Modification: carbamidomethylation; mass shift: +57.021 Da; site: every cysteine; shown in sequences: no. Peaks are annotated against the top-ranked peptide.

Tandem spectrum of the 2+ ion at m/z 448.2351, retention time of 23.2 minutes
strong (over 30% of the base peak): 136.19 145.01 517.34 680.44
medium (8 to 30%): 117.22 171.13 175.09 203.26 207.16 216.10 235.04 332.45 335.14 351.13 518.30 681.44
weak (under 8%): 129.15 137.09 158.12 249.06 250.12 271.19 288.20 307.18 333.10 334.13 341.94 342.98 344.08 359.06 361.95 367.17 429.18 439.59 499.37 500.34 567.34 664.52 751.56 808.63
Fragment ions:
- 175.09: y(1) +R
- 288.20: y(2) +L
- 359.06: y(3) +A
- 517.34: y(5) +AS
- 680.44: y(6) +Y
- 751.56: y(7) +A
- 808.63: y(8) +G
- 145.01: b(2) +SG
- 216.10: b(3) +A
- 158.12: y(1)-NH3
- 271.19: y(2)-NH3
- 429.18: y(4)-NH3
- 499.37: y(5)-H2O
- 117.22: a(2)
- 351.13: a(4)
- 136.19: Y immonium
- 518.30: y(5) iso1
- 681.44: y(6) iso1
Top hit: SGAYASALR (confidence 99%)
Mods: none
Molecular formula: C38H62N12O13
Monoisotopic mass: 894.4559 Da
Error: -0.3 ppm
Explained intensity: 67%
Bond coverage: 7 of 8
Observed mass: 894.456 Da
Order taken from the database: A5-S6

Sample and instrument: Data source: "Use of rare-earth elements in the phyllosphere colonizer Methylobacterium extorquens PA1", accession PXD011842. Species sampled: Methylorubrum extorquens PA1. Experimental condition: strain: PA1; material: bacterial cells. The proteins had been digested by trypsin. Acquisition details: instrument Orbitrap Fusion, fragmentation HCD. Fragment masses are of low resolution, good to about 0.5 m/z.